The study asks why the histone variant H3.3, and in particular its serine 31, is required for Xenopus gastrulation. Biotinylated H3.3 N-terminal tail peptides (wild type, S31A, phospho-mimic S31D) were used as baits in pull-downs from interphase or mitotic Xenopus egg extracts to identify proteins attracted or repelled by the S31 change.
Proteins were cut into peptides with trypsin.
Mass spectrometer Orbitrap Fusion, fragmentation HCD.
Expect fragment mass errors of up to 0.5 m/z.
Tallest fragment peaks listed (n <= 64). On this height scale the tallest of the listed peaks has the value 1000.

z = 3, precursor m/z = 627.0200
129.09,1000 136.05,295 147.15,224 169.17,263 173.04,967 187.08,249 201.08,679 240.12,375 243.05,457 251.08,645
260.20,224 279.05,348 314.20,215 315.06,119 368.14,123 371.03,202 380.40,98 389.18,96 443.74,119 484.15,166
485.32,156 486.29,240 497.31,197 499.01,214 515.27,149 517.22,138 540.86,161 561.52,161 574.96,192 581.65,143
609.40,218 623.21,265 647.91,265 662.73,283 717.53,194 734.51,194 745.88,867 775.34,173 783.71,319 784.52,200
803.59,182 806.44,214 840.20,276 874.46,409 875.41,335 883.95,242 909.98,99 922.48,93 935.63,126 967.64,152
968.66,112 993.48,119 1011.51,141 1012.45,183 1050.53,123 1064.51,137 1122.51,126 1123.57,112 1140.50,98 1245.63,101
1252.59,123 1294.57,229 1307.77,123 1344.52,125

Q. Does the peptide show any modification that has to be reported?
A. No, none to report.

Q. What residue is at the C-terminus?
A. Leucine or isoleucine, symbol L/I.

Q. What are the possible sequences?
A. ISINQALQHPFIQEKI (confidence 99%)

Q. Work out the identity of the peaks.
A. 260.20 is y2, 389.18 is y3, 517.22 is y4, 874.46 is y7, 1011.51 is y8, 1252.59 is y10, 662.73 is y11++, 783.71 is y13++, 840.20 is y14++, 883.95 is y15++, 201.08 is b2, 314.20 is b3, 745.88 is b13++, 243.05 is y2-NH3, 717.53 is y12-H2O++, 609.40 is b6-H2O, 173.04 is a2

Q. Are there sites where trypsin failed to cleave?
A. The chain stayed uncut after K15, which makes 1.